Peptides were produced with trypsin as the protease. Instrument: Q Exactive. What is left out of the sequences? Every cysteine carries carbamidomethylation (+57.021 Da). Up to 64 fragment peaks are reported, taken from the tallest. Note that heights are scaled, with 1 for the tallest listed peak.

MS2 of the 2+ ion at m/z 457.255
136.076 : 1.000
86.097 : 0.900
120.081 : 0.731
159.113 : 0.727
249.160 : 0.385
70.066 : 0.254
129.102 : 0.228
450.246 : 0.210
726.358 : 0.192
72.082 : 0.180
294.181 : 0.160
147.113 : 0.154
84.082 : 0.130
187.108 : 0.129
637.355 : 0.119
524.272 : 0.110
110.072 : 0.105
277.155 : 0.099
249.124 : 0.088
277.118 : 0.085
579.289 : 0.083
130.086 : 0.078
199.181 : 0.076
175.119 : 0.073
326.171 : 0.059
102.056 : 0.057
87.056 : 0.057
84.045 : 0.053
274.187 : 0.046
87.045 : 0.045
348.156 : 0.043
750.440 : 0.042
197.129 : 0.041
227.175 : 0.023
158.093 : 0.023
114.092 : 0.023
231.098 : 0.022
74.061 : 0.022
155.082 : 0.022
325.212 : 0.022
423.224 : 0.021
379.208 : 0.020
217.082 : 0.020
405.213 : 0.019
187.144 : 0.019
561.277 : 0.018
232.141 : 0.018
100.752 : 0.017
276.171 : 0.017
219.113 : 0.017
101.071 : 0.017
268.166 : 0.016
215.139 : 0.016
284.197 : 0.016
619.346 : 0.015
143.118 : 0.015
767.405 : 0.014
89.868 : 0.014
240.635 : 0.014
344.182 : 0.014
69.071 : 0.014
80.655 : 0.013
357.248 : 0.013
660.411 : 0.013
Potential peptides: {"YLITEFK": "very high, 99%"}
Modified residues: none; Elemental formula: C45H68N8O12; Calculated monoisotopic mass: 912.4957 Da; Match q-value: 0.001
Peaks accounted for:
74.061 imm(T)
84.045 imm(E-H2O)
84.082 imm(K-NH3)
86.097 imm(L/I)
102.056 imm(E)
120.081 imm(F)
129.102 y1-H2O
130.086 y1-NH3
136.076 imm(Y)
147.113 y1
187.144 int(IT-CO)
197.129 int(IT-H2O)
199.181 int(LI-CO)
215.139 int(IT)
227.175 int(LI)
231.098 int(TE)
249.124 int(EF-CO)
249.160 a2
276.171 y2-H2O
277.118 int(EF)
277.155 b2
294.181 y2
326.171 int(ITE-H2O)
344.182 int(ITE)
405.213 y3-H2O
423.224 y3
524.272 y4
619.346 y5-H2O
637.355 y5
750.440 y6
767.405 b6